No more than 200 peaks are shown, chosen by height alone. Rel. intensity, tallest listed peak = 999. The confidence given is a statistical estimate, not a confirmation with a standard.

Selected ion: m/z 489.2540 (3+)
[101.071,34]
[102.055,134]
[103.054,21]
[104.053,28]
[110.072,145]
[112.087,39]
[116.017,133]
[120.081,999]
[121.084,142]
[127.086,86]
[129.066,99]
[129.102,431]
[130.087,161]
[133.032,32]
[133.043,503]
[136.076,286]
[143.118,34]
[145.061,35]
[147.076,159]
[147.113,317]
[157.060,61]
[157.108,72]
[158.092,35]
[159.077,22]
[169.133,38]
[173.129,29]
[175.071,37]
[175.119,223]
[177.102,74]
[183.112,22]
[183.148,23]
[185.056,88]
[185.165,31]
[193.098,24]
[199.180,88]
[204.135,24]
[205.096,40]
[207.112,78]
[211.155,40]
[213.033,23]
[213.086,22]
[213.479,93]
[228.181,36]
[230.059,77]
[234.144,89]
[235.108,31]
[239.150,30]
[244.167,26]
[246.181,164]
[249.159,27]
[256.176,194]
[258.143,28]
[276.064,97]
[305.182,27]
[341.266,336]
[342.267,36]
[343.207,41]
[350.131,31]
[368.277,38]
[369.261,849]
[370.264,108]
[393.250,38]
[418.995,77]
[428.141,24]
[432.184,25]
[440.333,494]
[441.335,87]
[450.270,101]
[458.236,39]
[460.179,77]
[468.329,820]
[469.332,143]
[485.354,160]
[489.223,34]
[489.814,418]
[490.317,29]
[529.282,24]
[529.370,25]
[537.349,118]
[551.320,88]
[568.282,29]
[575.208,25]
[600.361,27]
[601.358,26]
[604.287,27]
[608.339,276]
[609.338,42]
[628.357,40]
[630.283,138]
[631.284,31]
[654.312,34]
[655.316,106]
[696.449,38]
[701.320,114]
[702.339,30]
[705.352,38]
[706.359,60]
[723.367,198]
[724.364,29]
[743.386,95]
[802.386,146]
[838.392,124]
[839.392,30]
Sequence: RVIVC(+57.02)DN(+0.98)GTGFVK [almost certain]
Formula: C63H104N18O20S
Calculated monoisotopic mass: 1464.7395 Da
Precursor error: +0.5 ppm
Matched intensity: 60%
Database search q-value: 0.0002
From protein: Actin-related protein 2 (DPMN_071390, A0A9D3Z2V3)
Residues: 7-19
Residues the ladder does not order: R1-V2
Assignments: 112.087 (immonium R-NH3); 120.081 (b2-NH3(2+)); 129.102 (y1-H2O); 130.087 (y1-NH3); 133.043 (immonium C(cam)); 147.113 (y1); 159.077 (internal GT); 177.102 (internal GF-CO); 205.096 (internal GF); 228.181 (a2); 239.150 (b2-NH3); 246.181 (y2); 256.176 (b2); 276.064 (internal C(+57.02)D); 341.266 (a3); 342.267 (a3 isotope); 369.261 (b3); 370.264 (b3 isotope); 393.250 (y3); 440.333 (a4); 441.335 (a4 isotope); 450.270 (y4); 468.329 (b4); 469.332 (b4 isotope); 551.320 (y5); 600.361 (a5); 608.339 (y6); 609.338 (y6 isotope); 628.357 (b5); 705.352 (y7-H2O); 723.367 (y7); 724.364 (y7 isotope); 743.386 (b6); 838.392 (y8); 839.392 (y8 isotope)

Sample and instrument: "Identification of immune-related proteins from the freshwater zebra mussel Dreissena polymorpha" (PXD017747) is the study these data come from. Sampled organism(s): Dreissena polymorpha. Proteolytic enzyme: trypsin. Mass spectrometer: Q Exactive HF.